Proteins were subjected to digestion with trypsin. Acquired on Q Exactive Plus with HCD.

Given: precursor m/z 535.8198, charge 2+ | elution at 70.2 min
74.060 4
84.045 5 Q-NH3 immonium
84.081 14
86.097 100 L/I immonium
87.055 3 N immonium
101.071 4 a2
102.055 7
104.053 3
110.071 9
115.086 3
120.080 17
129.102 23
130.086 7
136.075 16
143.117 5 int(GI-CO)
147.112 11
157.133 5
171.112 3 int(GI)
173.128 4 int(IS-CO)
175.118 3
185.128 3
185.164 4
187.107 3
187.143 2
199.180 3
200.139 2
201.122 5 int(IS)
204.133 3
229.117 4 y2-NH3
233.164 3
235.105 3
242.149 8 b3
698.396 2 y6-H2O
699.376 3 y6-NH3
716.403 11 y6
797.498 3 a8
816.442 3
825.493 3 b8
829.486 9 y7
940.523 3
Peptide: AGIISRQVNL
Confidence: 90%
Mods: none; Mass error: +0.6 ppm; Intensity explained: 53%; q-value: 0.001; Precursor neutral mass: 1069.625 Da